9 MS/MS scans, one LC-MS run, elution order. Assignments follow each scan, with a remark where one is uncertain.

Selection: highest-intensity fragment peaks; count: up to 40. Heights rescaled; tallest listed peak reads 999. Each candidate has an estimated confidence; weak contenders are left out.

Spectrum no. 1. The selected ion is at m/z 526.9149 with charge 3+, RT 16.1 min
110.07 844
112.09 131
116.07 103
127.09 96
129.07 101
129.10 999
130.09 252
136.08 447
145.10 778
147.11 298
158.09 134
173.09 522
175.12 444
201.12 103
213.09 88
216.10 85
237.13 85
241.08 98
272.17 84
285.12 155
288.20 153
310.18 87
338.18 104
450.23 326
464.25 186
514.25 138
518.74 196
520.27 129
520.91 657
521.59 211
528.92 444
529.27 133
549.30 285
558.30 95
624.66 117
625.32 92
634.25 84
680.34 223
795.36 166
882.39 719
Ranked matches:
* EEEAKEATGLHVHE - 0.40
Measured neutral mass: 1577.723 Da
Peak identities:
110.07 H immonium
241.08 b2-H2O+
285.12 y2+
520.91 parent-H2O+++

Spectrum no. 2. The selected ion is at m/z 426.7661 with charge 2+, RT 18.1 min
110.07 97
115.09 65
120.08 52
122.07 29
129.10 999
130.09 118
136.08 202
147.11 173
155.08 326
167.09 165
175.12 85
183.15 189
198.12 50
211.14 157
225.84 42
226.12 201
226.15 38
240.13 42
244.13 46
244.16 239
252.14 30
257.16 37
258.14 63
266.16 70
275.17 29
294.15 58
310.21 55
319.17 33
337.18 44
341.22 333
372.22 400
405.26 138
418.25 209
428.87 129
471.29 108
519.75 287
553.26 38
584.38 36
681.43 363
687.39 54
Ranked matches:
* [+43.0058]-KPIVPQK - 0.85
* K[+43.0058]PIVPQK - 0.05
The doubt is over which residue is modified.
Measured neutral mass: 851.518 Da; Order not fixed by the main ion series: none
Peak identities for the leading candidate:
129.10 y1-H2O+
130.09 y1-NH3+
147.11 y1+
252.14 b2-NH3+
257.16 y2-H2O+
258.14 y2-NH3+
275.17 y2+
310.21 int. PIV
341.22 y6++
372.22 y3+
418.25 parent-NH3++
471.29 y4+
584.38 y5+
681.43 y6+

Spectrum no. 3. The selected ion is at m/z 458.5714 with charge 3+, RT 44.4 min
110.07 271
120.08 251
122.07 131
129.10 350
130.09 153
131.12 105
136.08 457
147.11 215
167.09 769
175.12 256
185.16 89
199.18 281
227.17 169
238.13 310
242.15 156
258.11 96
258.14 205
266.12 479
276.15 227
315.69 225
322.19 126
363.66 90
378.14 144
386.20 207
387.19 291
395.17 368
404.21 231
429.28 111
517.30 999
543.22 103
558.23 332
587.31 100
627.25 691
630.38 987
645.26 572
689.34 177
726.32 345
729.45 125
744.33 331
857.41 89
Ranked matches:
* [+57.0215]-HAEYSVILQEK - 0.40
* H[+57.0215]AEYSVILQEK - 0.30
The doubt is over which residue is modified.
Measured neutral mass: 1372.692 Da
Peak identities for the leading candidate:
110.07 H immonium
129.10 y1-H2O+
130.09 y1-NH3+
136.08 Y immonium
147.11 y1+
167.09 a1+
199.18 int. IL-CO
227.17 int. IL
238.13 a2+
242.15 int. LQ
258.11 int. QE
258.14 y2-H2O+
266.12 b2+
276.15 y2+
315.69 y5++
363.66 b6-H2O++
386.20 y3-H2O+
387.19 y3-NH3+
395.17 b3+
404.21 y3+
517.30 y4+
558.23 b4+
627.25 b5-H2O+
630.38 y5+
645.26 b5+
726.32 b6-H2O+
729.45 y6+
744.33 b6+
857.41 b7+

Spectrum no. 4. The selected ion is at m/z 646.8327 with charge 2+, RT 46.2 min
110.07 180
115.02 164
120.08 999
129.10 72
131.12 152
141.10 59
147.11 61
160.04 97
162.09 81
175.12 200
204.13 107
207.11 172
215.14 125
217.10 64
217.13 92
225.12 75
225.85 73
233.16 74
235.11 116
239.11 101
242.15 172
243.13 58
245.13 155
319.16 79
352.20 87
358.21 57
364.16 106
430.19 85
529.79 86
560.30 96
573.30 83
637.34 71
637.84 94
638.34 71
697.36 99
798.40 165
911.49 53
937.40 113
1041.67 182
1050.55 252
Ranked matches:
* FSFITHLQD[+57.0215]K - 0.70
Measured neutral mass: 1291.651 Da
Peak identities:
110.07 H immonium
120.08 F immonium
129.10 y1-H2O+
147.11 y1+
207.11 a2+
215.14 int. IT
217.10 b2-H2O+
235.11 b2+
239.11 int. TH
242.15 int. LQ
319.16 y2+
352.20 int. ITH
364.16 b3-H2O+
430.19 y3-NH3+
529.79 y8++
560.30 y4+
573.30 y9++
697.36 y5+
798.40 y6+
911.49 y7+

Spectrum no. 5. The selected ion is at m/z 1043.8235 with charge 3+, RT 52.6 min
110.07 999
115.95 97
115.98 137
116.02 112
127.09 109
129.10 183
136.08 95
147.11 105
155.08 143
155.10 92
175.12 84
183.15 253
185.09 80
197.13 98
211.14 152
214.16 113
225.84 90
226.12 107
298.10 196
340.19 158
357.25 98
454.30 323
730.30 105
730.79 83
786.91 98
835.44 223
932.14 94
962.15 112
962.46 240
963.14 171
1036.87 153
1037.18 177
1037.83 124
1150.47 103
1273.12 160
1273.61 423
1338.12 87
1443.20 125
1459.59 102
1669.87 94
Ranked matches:
* HC[+57.0215]STGSGSASFAHTAPPPAGVNPDLEEPPLK selected as M+1 - 0.60
Measured neutral mass: 3128.449 Da (M+1 peak)
Peak identities:
110.07 H immonium
129.10 y1-H2O+
147.11 y1+
183.15 int. PL-CO
211.14 int. PL
226.12 int. PAG
298.10 b2+
357.25 y3+
454.30 y4+
730.30 b15++
786.91 y15++
835.44 y16++
1037.83 parent-NH3+++
1150.47 b12+
1459.59 b15+
1669.87 y16+

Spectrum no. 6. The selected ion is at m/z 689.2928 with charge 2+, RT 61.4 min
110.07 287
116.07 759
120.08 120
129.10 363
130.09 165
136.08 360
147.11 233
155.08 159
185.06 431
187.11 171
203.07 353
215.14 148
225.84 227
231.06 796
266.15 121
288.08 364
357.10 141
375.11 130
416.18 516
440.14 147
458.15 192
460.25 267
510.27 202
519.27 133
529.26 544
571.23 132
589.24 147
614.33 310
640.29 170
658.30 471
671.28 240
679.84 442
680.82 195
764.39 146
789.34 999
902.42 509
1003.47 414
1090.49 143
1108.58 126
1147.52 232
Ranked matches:
* DDGSTLMEID[-18.0106]GDK - 0.45
* DDGSTLMEIDGD[-18.0106]K - 0.40
The doubt is over which residue is modified.
Measured neutral mass: 1376.571 Da
Peak identities for the leading candidate:
129.10 y1-H2O+
130.09 y1-NH3+
147.11 y1+
203.07 a2+
215.14 int. TL
231.06 b2+
288.08 b3+
357.10 b4-H2O+
375.11 b4+
416.18 y4+
458.15 b5-H2O+
529.26 y5+
571.23 b6-H2O+
589.24 b6+
640.29 y6-H2O+
658.30 y6+
789.34 y7+
902.42 y8+
1003.47 y9+
1090.49 y10+
1147.52 y11+

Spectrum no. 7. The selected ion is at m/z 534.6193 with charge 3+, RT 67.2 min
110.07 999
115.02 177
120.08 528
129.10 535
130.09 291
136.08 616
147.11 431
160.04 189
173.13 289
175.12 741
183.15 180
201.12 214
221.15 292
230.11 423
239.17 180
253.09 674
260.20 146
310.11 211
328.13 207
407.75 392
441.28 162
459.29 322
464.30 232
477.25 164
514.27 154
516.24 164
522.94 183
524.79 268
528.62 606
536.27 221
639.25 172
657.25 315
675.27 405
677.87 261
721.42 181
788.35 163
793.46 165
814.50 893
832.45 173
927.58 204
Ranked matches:
* DHGYTTLATSVT[-18.0106]LLK - 0.15
* DHGYTTLAT[-18.0106]SVTLLK - 0.15
* DHGYTTLATS[-18.0106]VTLLK - 0.10
The doubt is over which residue is modified.
Measured neutral mass: 1600.836 Da
Peak identities for the leading candidate:
110.07 H immonium
129.10 y1-H2O+
130.09 y1-NH3+
136.08 Y immonium
147.11 y1+
253.09 b2+
260.20 y2+
310.11 b3+
407.75 y8++
464.30 y9++
528.62 parent-H2O+++
675.27 b6+
788.35 b7+
814.50 y8+
927.58 y9+

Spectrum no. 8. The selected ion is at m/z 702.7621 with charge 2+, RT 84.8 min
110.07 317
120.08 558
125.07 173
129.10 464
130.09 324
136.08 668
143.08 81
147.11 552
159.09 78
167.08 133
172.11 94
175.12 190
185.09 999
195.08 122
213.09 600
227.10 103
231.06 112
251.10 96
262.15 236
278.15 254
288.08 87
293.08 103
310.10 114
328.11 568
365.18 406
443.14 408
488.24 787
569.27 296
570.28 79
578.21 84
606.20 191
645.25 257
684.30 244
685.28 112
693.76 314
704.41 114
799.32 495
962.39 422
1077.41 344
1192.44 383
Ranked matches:
* DPDDYDDGFSMK - 0.99
Measured neutral mass: 1403.510 Da; Order not fixed by the main ion series: G8-F9
Peak identities:
120.08 F immonium
129.10 y1-H2O+
130.09 y1-NH3+
136.08 Y immonium
147.11 y1+
185.09 a2+
195.08 b2-H2O+
213.09 b2+
231.06 int. DD
278.15 y2+
288.08 int. DDG
310.10 b3-H2O+
328.11 b3+
365.18 y3+
443.14 b4+
569.27 y5+
578.21 a5+
606.20 b5+
645.25 y11++
684.30 y6+
693.76 parent-H2O++
799.32 y7+
962.39 y8+
1077.41 y9+
1192.44 y10+

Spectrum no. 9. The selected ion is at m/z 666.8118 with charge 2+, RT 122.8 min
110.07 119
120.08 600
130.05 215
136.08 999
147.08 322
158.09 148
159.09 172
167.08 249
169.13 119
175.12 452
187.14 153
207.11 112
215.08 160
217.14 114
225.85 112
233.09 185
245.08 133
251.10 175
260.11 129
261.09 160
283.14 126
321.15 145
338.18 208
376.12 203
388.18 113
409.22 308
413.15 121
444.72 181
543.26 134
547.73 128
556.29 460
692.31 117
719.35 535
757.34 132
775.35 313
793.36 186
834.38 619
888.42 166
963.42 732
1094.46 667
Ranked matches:
* DPQGFINDWLQ - 0.45
Measured neutral mass: 1331.609 Da
Peak identities:
120.08 F immonium
130.05 y1-NH3+
147.08 y1+
159.09 W immonium
543.26 y4-H2O+

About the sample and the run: The sample was obtained from Homo sapiens. PBAF (expressed in Expi293F cells) mixed 1:1 with acetylated nucleosome plus ADP-BeF3, cross-linked with DSS, acetone precipitated, reduced, alkylated, trypsin digested, C18 desalted; EASY-nLC, Q Exactive DDA, pLink2 analysis. Conditions of this sample: strain: Expi293F; material: purified recombinant PBAF complex bound to acetylated nucleosome; treatment: DSS cross-linking with ADP-BeF3. Enzyme used for proteolysis: trypsin. For these measurements the instrument was Q Exactive and fragmentation was done by HCD.